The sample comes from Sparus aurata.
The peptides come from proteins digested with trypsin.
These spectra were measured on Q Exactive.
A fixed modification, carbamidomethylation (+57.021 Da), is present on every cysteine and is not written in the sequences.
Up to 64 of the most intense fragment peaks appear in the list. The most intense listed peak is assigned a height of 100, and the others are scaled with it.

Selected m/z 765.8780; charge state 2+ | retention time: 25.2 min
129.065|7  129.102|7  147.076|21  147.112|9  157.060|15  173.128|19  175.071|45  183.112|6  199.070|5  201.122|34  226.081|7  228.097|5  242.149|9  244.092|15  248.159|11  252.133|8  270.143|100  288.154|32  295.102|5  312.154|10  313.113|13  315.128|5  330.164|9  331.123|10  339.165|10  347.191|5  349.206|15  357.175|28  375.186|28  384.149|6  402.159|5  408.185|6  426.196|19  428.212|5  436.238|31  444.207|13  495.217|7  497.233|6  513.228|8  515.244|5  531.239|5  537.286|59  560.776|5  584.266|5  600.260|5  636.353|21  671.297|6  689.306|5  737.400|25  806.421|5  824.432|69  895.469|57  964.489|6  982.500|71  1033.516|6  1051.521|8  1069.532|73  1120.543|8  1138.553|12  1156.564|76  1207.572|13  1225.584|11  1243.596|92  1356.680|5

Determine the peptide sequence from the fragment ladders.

With a charge of 2+, the precursor at m/z 765.8780 amounts to 1529.741 Da as a neutral molecule.

y ladder, starting at 19.018 for water plus a proton, read from the C-terminus:
y1 147.112: +128.094 = K
y2 248.159: +101.047 = T
y3 349.206: +101.047 = T
y4 436.238: +87.032 = S
y5 537.286: +101.048 = T
y6 636.353: +99.067 = V
y7 737.400: +101.047 = T
y8 824.432: +87.032 = S
y9 895.469: +71.037 = A
y10 982.500: +87.031 = S
y11 1069.532: +87.032 = S
y12 1156.564: +87.032 = S
y13 1243.596: +87.032 = S
y14 1356.680: +113.084 = L/I
Intact peptide (MH+) less the final y ion: 174.07 = maybe S + S

b series, N-terminal residue first, counted from a proton (1.007):
b2 175.071: +174.064 = maybe S + S
b3 288.154: +113.083 = L/I
b4 375.186: +87.032 = S

These steps get as far as (174.064 Da)LSSSSASTVTSTTK, leaving the gaps open. L stands for leucine or isoleucine, which have the same mass.

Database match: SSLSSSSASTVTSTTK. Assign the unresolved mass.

SS accounts for the 174.064 gap (calc. 174.064).
Its calculated mass is 1529.742 Da, and the precursor gives 1529.741.

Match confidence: firm
Annotation: 270.143 = b3-H2O | 1243.596 = y13 | 1156.564 = y12 | 1069.532 = y11 | 982.500 = y10 | 824.432 = y8 | 537.286 = y5 | 895.469 = y9 | 175.071 = b2 | 201.122 = internal SL | 288.154 = b3 | 436.238 = y4 | 357.175 = b4-H2O | 375.186 = b4 | 737.400 = y7 | 636.353 = y6 | 147.076 = a2 | 173.128 = internal SL-CO | 349.206 = y3 | 157.060 = b2-H2O | 444.207 = b5-H2O | 1138.553 = y12-H2O | 1225.584 = y13-H2O | 248.159 = y2 | 147.112 = y1 | 1051.521 = y11-H2O | 129.102 = y1-H2O | 964.489 = y10-H2O | 183.112 = internal SL-H2O | 1356.680 = y14 | 531.239 = b6-H2O | 806.421 = y8-H2O | 689.306 = b8-H2O | 347.191 = a4